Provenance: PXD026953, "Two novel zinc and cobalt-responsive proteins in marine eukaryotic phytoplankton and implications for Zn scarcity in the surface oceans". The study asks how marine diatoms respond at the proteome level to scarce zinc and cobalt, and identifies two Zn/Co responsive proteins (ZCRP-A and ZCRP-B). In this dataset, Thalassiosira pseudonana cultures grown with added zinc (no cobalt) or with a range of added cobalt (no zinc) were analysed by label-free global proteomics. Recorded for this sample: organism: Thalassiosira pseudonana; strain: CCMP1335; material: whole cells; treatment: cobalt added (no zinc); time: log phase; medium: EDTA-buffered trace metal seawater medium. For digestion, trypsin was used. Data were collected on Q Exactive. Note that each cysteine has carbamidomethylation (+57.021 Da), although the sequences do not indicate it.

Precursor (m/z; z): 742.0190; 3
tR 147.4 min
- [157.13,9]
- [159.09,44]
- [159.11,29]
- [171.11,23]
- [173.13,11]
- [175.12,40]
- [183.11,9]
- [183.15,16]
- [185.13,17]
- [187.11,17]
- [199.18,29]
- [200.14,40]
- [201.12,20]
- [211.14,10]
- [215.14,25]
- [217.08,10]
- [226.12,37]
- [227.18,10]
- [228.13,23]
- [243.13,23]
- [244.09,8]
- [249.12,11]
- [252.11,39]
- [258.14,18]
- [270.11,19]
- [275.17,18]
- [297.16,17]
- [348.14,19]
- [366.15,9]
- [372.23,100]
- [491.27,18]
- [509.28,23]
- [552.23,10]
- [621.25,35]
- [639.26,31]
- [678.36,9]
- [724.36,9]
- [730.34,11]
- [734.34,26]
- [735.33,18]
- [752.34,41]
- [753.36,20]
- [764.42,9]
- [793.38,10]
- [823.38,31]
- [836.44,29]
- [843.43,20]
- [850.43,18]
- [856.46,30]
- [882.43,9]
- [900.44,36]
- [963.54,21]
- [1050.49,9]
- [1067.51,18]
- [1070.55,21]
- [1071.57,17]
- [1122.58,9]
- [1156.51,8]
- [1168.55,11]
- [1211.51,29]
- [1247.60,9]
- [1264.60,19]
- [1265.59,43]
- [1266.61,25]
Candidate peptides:
* HNNWSIATDDGIMM(+15.99)LHPQK (0.55)
* HNNWSIATDDGIM(+15.99)MLHPQK (0.35)
Observed mass: 2223.035 Da
Ion assignments (top candidate): 157.13: int(IA-28) | 159.09: Imm-W | 171.11: int(GI) | 173.13: int(SI-28) | 183.11: int(SI-18) | 185.13: int(IA) | 201.12: int(SI) | 217.08: int(TD) | 226.12: int(PQ) | 252.11: b2 | 258.14: y2-17 | 275.17: y2 | 348.14: b3-18 | 366.15: b3 | 372.23: y3 | 491.27: y4-18 | 509.28: y4 | 552.23: b4 | 621.25: b5-18 | 639.26: b5 | 724.36: a6 | 734.34: b6-18 | 735.33: b6-17 | 752.34: b6 | 793.38: y14^2 | 823.38: b7 | 836.44: y7-64 | 900.44: y7 | 1070.55: y9 | 1168.55: y10-17 | 1211.51: b11